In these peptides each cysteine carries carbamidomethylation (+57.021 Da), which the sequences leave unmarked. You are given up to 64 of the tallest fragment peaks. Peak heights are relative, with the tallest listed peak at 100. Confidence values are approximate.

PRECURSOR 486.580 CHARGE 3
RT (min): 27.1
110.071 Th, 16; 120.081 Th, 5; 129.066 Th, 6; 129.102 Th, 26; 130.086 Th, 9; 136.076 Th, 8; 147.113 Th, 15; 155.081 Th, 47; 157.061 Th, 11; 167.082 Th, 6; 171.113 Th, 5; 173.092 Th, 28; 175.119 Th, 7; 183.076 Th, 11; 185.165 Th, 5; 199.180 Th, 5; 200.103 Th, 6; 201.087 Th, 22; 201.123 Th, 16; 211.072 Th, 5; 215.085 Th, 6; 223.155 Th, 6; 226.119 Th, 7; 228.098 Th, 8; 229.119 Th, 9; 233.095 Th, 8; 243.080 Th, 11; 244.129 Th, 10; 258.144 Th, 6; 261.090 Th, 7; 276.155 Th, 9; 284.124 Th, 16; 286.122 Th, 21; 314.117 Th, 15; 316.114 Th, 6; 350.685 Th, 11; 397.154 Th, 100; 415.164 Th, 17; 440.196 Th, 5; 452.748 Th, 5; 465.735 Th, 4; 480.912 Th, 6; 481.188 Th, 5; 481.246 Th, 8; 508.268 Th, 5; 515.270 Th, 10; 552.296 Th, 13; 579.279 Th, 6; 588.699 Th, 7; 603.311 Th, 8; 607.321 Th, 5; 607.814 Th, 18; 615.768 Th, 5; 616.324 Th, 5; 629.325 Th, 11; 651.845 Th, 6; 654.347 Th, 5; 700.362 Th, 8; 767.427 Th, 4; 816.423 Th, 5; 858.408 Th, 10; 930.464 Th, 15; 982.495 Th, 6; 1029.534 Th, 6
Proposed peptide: AEDIVNTARPDEK
Chance of being right: 0.99
Matched intensity: 26%
Observed mass: 1456.718 Da
Cleavage: one end was not made by the enzyme
Explained peaks: {"y1-H2O": 129.102, "y1-NH3": 130.086, "y1": 147.113, "a2": 173.092, "b2-H2O": 183.076, "b2": 201.087, "y2-H2O": 258.144, "y2": 276.155, "b3": 316.114, "y8^2": 465.735, "y9^2": 515.270, "y11^2": 629.325, "y7": 816.423, "y8": 930.464, "y9": 1029.534}

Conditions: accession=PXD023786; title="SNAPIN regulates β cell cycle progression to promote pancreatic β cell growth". The sample was obtained from Mus musculus. Conditions of this sample: strain: Min6; material: pancreatic beta cell line cells; treatment: anti-Flag pull-down; extract: Flag immunoprecipitation eluate. The protein sample was treated with trypsin for digestion. MS2 spectra: HCD, acquired on Orbitrap Fusion Lumos.